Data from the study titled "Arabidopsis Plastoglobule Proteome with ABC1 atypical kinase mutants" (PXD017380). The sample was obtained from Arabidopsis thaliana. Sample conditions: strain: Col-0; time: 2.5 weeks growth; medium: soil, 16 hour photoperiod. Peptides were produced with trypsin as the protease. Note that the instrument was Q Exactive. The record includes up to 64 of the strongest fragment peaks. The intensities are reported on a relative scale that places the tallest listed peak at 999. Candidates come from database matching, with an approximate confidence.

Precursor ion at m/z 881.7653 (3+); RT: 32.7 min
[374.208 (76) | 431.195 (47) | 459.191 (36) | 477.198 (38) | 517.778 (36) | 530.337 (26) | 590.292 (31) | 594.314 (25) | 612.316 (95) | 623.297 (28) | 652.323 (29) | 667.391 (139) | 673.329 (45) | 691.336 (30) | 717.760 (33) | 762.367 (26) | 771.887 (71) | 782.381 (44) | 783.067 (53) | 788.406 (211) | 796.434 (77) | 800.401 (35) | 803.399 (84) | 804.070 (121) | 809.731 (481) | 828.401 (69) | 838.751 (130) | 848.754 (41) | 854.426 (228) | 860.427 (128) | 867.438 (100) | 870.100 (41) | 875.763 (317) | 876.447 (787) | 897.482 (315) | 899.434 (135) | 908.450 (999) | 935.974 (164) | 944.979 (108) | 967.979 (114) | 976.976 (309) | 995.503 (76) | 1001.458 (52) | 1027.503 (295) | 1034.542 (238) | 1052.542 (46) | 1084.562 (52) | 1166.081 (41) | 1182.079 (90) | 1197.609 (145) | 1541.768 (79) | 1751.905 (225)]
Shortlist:
1. ESPYLTHPIFNM(+15.99)YHTEHELLR, probability 99%
Molecular formula: C120H175N31O35S
Theoretical neutral mass: 2642.2588 Da
Bond coverage: 11 of 20
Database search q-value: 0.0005
Residues the ladder does not order: S2-Y4, P8-M12, E18-R21
Identified fragments:
[374.208 (76) "PYL internal" | 431.195 (47) "?" | 459.191 (36) "b4-H2O" | 477.198 (38) "b4" | 517.778 (36) "y8++" | 530.337 (26) "y4" | 590.292 (31) "b5" | 594.314 (25) "?" | 612.316 (95) "PYLTH internal" | 623.297 (28) "?" | 652.323 (29) "?" | 667.391 (139) "y5" | 673.329 (45) "b6-H2O" | 691.336 (30) "b6" | 717.760 (33) "?" | 762.367 (26) "?" | 771.887 (71) "?" | 782.381 (44) "?" | 783.067 (53) "?" | 788.406 (211) "?" | 796.434 (77) "y6" | 800.401 (35) "a7" | 803.399 (84) "?" | 804.070 (121) "?" | 809.731 (481) "?" | 828.401 (69) "b7" | 838.751 (130) "y20+++" | 848.754 (41) "?" | 854.426 (228) "?" | 860.427 (128) "parent-CH4SO+++" | 867.438 (100) "?" | 870.100 (41) "?" | 875.763 (317) "parent-H2O+++" | 876.447 (787) "y14-CH4SO++" | 897.482 (315) "y7" | 899.434 (135) "y14-H2O++" | 908.450 (999) "y14++" | 935.974 (164) "?" | 944.979 (108) "y15-CH4SO++" | 967.979 (114) "y15-H2O++" | 976.976 (309) "y15++" | 995.503 (76) "y16-CH4SO++" | 1001.458 (52) "?" | 1027.503 (295) "y16++" | 1034.542 (238) "y8" | 1052.542 (46) "?" | 1084.562 (52) "?" | 1166.081 (41) "?" | 1182.079 (90) "?" | 1197.609 (145) "y9" | 1541.768 (79) "?" | 1751.905 (225) "y14-CH4SO"]